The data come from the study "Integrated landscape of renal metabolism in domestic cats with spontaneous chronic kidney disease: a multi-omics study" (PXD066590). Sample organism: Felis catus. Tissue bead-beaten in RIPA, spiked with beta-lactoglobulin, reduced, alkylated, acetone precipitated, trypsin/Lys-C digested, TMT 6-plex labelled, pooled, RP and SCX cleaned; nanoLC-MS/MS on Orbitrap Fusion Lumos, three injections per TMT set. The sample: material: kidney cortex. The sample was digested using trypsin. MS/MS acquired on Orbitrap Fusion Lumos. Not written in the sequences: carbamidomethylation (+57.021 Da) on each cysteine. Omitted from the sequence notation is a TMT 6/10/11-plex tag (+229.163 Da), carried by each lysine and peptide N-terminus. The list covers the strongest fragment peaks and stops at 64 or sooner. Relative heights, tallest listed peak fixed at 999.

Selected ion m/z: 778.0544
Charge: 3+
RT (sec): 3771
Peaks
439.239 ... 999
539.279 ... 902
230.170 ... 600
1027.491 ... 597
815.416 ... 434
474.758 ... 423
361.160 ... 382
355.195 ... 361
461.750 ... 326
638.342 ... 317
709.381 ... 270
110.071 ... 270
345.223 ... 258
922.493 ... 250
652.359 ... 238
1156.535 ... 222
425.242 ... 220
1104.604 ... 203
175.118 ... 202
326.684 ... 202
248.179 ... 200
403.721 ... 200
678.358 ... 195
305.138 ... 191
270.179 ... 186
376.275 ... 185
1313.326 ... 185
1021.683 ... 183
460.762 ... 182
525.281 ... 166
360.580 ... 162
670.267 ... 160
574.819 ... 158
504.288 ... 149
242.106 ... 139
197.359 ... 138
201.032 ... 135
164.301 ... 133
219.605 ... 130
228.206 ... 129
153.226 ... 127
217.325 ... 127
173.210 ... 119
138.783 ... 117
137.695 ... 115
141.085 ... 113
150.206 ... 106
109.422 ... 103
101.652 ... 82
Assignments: y1 +R = 175.118, y3 +GL = 345.223, y6 +AFD = 678.358, y7 +H = 815.416, y9 +PD = 1027.491, y10 +E = 1156.535, b4 = 652.359, b4++ = 326.684, b5 +G = 709.381, b5++ = 355.195, b6++ +P = 403.721, b7++ +A = 439.239, b8++ +A = 474.758, b9++ +E = 539.279, immonium H = 110.071, intact tag = 230.170
Match: VAHDGPAAEVEPDHAFDGLR [99%]
Theoretical neutral mass: 2331.1447 Da
Precursor mass error: -1.4 ppm
Cleavages seen: 12 of 19
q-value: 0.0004
Protein match: Plectin (PYGM, A0ABI7VTX6)
Taxon: Felis catus
Order not fixed by the main ion series: V1-D4, P12-D13, A15-D17, G18-L19